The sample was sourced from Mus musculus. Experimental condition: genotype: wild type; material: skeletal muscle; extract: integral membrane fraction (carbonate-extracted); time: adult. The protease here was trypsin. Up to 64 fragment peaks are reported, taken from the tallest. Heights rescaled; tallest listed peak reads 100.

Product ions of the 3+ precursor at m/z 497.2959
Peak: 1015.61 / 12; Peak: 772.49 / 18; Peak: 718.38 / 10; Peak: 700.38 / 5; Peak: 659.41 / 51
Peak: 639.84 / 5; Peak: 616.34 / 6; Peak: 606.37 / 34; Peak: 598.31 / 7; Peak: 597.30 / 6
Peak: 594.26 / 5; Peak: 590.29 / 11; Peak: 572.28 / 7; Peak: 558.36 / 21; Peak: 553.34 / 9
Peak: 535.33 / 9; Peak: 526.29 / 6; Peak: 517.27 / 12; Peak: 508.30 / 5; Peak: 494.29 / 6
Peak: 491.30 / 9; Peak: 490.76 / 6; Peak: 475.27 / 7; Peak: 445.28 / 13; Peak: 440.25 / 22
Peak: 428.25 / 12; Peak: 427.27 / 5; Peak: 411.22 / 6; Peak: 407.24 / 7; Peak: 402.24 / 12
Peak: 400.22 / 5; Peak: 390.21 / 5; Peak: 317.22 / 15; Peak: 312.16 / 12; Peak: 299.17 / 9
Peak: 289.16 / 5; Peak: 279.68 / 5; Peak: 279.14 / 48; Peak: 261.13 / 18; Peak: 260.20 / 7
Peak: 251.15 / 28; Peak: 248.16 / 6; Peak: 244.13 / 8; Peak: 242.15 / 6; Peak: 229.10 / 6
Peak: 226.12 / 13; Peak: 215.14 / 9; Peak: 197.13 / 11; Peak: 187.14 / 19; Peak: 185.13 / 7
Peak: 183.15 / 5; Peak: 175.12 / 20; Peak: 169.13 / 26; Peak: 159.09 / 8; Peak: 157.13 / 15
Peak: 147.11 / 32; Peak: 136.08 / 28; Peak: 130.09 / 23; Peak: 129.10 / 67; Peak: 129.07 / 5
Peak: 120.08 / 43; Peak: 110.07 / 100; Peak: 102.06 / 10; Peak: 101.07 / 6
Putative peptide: (fo)-IHPVDKLTIQGLK
Confidence: 0.85
Could also be: -
Molecular formula: C68H116N18O19 | Calculated mass: 1488.8664 Da | Protein's organism: Mus musculus | Stretches of unproven order: I1-H2, P3-V4
Ions assigned:
y1	147.11
y2	260.20
y3	317.22
y4	445.28
y5	558.36
y5++	279.68
y6	659.41
y7	772.49
y9	1015.61
y9++	508.30
y11++	606.37
b2	279.14
b4	475.27
b5	590.29
b6	718.38
y1-H2O	129.10
y1-NH3	130.09
y4-H2O	427.27
y4-NH3	428.25
b2-H2O	261.13
b5-H2O	572.28
b6-H2O	700.38
b7-H2O++	407.24
a2	251.15
p-H2O+++	491.30
internal PV-CO	169.13
internal LT-CO	187.14
internal PV	197.13
internal LT	215.14
internal IQ	242.15
internal DK	244.13
internal IQG	299.17
internal PVD	312.16
internal TIQG	400.22
internal PVDK	440.25
internal PVDKL	553.34
imm Q	101.07
imm H	110.07